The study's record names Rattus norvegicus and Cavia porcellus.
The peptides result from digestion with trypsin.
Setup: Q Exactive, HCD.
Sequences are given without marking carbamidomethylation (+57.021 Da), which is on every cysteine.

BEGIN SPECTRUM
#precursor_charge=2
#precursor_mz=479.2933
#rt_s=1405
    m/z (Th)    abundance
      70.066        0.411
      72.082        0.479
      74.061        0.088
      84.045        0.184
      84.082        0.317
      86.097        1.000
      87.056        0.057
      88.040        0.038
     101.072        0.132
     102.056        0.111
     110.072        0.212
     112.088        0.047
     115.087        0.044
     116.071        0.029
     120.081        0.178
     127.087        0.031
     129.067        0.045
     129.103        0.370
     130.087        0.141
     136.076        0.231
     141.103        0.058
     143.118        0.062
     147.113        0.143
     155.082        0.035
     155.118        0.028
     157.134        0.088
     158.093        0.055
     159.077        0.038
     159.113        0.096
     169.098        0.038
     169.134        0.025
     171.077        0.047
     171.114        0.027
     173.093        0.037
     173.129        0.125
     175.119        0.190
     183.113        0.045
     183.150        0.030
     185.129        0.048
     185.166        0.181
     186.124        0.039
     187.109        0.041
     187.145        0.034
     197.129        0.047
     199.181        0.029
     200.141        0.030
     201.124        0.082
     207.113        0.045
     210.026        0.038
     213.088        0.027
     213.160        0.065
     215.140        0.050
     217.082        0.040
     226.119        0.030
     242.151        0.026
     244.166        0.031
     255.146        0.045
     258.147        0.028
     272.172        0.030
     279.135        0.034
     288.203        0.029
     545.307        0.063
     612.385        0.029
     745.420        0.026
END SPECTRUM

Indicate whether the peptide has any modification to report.
No.

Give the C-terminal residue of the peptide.
R = arginine.

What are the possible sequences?
LVTVTTAPR (0.90)

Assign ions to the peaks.
- imm P, 70.066
- imm V, 72.082
- imm T, 74.061
- imm L/I, 86.097
- imm R-NH3, 112.088
- y1-NH3, 158.093
- y1, 175.119
- a2, 185.166
- b2, 213.160
- y2-NH3, 255.146
- y2, 272.172
- y5, 545.307
- y7, 745.420

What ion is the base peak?
The ion at m/z 86.097 is imm L/I, corresponding to the immonium ion of leucine or isoleucine.

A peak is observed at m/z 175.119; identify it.
Ion y1 is the peak at m/z 175.119: the last residue (R), charge 1+.

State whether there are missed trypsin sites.
Zero missed sites.

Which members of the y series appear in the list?
y1, y2, y5 and y7.